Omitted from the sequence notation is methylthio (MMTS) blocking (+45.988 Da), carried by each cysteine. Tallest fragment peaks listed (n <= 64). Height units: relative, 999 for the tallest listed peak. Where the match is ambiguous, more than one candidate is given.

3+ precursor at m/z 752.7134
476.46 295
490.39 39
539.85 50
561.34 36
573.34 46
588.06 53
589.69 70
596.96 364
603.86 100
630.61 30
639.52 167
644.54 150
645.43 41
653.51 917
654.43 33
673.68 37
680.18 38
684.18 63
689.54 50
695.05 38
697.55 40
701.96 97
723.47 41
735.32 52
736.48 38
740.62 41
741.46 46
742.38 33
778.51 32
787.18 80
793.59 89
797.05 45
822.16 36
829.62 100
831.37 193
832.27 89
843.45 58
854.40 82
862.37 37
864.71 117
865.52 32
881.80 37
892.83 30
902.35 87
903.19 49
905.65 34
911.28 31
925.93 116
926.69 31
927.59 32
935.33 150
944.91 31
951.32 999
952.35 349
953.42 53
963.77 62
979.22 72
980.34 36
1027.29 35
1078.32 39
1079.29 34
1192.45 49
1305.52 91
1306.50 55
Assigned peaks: y9^2 476.46, y11^2 589.69, b9^2 596.96, y12^2 639.52, b10-H2O^2 or b10-NH3^2 644.54, b10^2 653.51, y6 684.18, b11^2 701.96, y8 854.40, b6-H2O 862.37, y9 951.32, y9 isotope 952.35, b9 1192.45, b10 1305.52, b10 isotope 1306.50
First choice: EWQHWLVVNIPGIDFMSGK (good)
Calculated mass: 2255.1197 Da; Share of listed intensity explained: 58%; Bonds covered: 6 of 18; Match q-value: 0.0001; Source protein: Phosphatidylethanolamine-binding protein (BEMITA_LOCUS1193, A0A9P0FZL8); Protein positions: 135-153

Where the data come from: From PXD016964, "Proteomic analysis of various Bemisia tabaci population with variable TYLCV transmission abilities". Source species: Bemisia tabaci. Sample conditions: material: whole adult insects; medium: cotton seedlings. The proteins were cleaved with trypsin. Recorded on LTQ Orbitrap Velos. MS2 resolution: low (0.5 m/z tolerance).